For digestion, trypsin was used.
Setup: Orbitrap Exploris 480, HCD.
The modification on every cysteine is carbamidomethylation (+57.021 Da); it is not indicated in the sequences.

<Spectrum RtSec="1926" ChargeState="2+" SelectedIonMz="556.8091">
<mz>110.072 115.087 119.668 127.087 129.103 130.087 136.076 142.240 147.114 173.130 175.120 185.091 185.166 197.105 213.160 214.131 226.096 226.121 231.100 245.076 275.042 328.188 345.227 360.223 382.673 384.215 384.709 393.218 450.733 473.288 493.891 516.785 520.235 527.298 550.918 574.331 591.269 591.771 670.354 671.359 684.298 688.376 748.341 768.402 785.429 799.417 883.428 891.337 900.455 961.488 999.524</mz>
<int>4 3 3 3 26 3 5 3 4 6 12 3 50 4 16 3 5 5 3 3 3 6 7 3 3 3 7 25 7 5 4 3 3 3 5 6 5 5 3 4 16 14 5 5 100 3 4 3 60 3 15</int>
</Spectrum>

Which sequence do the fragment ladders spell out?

The precursor is at m/z 556.8091, its charge is 2+, and its neutral mass is 1111.604 Da.

y series read C-terminus first; origin at water plus a proton (19.018):
y1 175.120: +156.102 = R
y3 345.227: +170.107 = a gap that could be A + V, or G + L/I
y4 473.288: +128.061 = Q
y5 574.331: +101.043 = T
y6 688.376: +114.045 = N
y7 785.429: +97.053 = P
y8 900.455: +115.026 = D
y9 999.524: +99.069 = V
From the final y ion to the full peptide (MH+): 113.09 = L/I

Reading from the N-terminal end, the b series starts at a proton (1.007):
b2 213.160: +212.153 = a gap that could be L/I + V
b3 328.188: +115.028 = D

Together the steps give LVDPNTQ<gap 170.107>R, with each open stretch written as its mass. L is written for L/I.

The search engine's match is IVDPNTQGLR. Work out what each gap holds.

170.107 = GL (calculated 170.106)
The peptide's calculated mass is 1111.599 Da.

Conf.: near certain, 99%
Annotation: 175.120: y1, 185.166: a2, 213.160: b2, 328.188: b3, 345.227: y3, 384.215: y7-H2O 2+, 384.709: y7-NH3 2+, 393.218: y7 2+, 450.733: y8 2+, 473.288: y4, 574.331: y5, 688.376: y6, 785.429: y7, 883.428: y8-NH3, 900.455: y8, 999.524: y9